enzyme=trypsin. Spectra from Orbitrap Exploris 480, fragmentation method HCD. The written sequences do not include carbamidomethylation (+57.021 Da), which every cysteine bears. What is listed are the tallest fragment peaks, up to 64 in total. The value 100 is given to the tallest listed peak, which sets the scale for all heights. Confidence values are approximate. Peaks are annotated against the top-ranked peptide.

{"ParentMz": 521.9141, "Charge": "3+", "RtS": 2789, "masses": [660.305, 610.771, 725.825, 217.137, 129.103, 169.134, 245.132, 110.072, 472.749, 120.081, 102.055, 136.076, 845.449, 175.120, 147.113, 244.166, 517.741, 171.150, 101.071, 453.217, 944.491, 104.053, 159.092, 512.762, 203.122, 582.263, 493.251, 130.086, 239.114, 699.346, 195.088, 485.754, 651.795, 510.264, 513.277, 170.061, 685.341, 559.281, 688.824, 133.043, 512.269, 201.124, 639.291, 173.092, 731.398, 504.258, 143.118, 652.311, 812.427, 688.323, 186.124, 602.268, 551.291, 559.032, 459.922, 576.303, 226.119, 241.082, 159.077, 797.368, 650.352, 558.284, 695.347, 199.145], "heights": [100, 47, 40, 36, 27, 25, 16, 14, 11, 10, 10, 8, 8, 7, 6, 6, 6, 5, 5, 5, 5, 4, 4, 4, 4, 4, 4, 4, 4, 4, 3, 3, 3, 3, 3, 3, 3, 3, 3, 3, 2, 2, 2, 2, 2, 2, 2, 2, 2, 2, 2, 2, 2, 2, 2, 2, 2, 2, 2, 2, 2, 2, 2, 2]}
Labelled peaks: E immonium 102.055, M immonium 104.053, y(1) 175.120, a(2) 217.137, b(2) 245.132, y(7)^2+ 453.217, y(8)^2+ 517.741, y(4)-NH3 559.281, y(4) 576.303, y(9)^2+ 582.263, y(10)^2+ 610.771, y(11)-NH3^2+ 651.795, y(11)^2+ 660.305, y(5)-NH3 688.323, y(12)^2+ 725.825
Sequence: IMVGEEAEEMRNR 99%
Modified residues: none | Formula: C62H106N20O23S2 | Mass error: +1.5 ppm | Explained intensity: 56% | Cleavages seen: 8 of 12 | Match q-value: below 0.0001 | Order taken from the database: A7-E9, M10-N12